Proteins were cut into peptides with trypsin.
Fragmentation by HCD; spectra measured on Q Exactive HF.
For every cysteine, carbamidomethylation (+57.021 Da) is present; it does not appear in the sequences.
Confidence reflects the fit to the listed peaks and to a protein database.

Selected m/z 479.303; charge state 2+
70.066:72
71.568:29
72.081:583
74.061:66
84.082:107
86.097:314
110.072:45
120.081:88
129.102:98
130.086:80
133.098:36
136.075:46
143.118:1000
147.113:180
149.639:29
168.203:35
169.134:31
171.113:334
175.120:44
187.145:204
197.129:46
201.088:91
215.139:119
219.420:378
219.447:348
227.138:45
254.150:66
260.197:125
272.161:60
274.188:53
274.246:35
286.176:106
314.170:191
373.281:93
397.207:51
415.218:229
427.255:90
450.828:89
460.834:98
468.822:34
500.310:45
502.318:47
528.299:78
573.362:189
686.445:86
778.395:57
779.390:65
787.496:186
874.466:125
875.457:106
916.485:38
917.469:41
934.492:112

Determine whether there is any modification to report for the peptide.
Nope.

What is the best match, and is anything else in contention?
  AVTLAEIIK, probability 0.99

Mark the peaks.
y1 147.113 | y2 260.197 | y3 373.281 | y5 573.362 | y6 686.445 | y7 787.496 | b2 171.113 | b3 272.161 | y1-H2O 129.102 | y1-NH3 130.086 | b3-H2O 254.150 | a2 143.118 | internal TL-CO 187.145 | internal TL-H2O 197.129 | internal AE 201.088 | internal TL 215.139 | internal TLA 286.176 | internal LAE 314.170 | internal TLAE 415.218 | internal LAEI 427.255 | V immonium 72.081 | T immonium 74.061 | K-NH3 immonium 84.082 | L/I immonium 86.097

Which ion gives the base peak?
What appears at m/z 143.118 is a2, namely the first 2 residues (AV), charge 1+, minus CO.